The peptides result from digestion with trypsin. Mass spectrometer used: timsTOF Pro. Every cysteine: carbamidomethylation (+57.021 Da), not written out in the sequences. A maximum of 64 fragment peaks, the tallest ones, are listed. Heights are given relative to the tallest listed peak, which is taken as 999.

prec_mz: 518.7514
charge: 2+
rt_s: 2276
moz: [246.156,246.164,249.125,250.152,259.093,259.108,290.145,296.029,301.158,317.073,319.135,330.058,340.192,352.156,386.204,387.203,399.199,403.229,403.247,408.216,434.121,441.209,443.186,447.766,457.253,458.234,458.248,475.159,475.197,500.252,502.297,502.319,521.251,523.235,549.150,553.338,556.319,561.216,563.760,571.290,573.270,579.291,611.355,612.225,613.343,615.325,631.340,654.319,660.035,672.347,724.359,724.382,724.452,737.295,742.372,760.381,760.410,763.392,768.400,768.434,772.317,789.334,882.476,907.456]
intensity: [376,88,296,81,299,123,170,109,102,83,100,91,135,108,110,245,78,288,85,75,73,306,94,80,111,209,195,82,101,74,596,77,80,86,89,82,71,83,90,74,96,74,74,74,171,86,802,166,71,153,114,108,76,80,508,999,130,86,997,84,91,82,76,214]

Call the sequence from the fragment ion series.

Precursor m/z 518.7514, charge 2+, neutral mass 1035.488 Da.

The y series goes from the C-terminus, and its starting value is water plus a proton (19.018):
y2 290.145: +271.127 = a gap, perhaps D + R
y3 403.229: +113.084 = L/I
y4 502.297: +99.068 = V
y5 631.340: +129.043 = E
y6 760.381: +129.041 = E
y7 907.456: +147.075 = F
Gap from the last y ion to MH+: 129.04 = E

Reading, N- to C-terminus: EFEEVL{271.127} (unresolved stretches are given as masses). Each L may be isoleucine.

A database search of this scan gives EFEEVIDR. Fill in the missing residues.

271.127: DR, 271.128 by calculation
Whole peptide: calculated 1035.487 Da, measured 1035.488.

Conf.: 99%
Annotated peaks: 249.125 a2, 259.108 b2-H2O, 290.145 y2, 386.204 y3-NH3, 403.229 y3, 502.297 y4, 631.340 y5, 742.372 y6-H2O, 760.381 y6, 907.456 y7